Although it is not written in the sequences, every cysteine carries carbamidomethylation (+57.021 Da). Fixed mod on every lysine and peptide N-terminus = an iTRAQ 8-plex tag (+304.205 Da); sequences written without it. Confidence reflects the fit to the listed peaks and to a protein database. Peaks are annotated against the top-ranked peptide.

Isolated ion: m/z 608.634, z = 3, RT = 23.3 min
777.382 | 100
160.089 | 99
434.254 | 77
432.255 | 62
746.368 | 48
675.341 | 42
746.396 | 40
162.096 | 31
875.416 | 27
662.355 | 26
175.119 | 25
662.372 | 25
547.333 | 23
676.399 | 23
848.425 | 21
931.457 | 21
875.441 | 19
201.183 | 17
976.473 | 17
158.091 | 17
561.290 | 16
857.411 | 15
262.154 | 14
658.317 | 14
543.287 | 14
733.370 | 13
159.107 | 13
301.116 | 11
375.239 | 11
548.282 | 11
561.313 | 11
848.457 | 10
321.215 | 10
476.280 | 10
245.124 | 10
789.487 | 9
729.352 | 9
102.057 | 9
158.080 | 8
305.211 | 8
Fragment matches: y1 +R at 175.12, y2 +S at 262.15, y3 +L at 375.24, y4 +G at 432.26, y5 +E at 561.29, y6 +N at 675.34, y7 +A at 746.37, y8 +E at 875.42, y9 +T at 976.47, b1 +E at 434.25, b2 +L at 547.33, b3 +D at 662.37, b4 +D at 777.38, b5 +A at 848.43, y1-NH3 at 158.09, y2-NH3 at 245.12, y5-H2O at 543.29, y6-NH3 at 658.32, y7-NH3 at 729.35, y8-H2O at 857.41, b6-H2O at 931.46, tag ion at 305.21
Peptide: ELDDATEANEGLSR
Conf.: 0.99
Not ruled out: none close
Monoisotopic mass: 1822.8852 Da | Bonds covered: 13 of 13 | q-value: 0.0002 | From protein: Myosin-10 (Myh10, Q61879) | Location: 1906-1919 | Residues the ladder does not order: none

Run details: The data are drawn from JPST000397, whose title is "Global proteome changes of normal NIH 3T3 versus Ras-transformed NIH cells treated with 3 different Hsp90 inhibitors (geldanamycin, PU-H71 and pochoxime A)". The sample analysed here came from Mus musculus. Experimental condition: material: cultured fibroblast cells; time: 24 h treatment; medium: DMEM with 10% fetal bovine serum; mixed in run: normal NIH-3T3 and Ras-transformed NIH-3T3 cells treated with vehicle (DMSO), geldanamycin, PU-H71 or pochoxime A. The peptides come from proteins digested with trypsin. The experiment used TripleTOF 5600 as its mass spectrometer.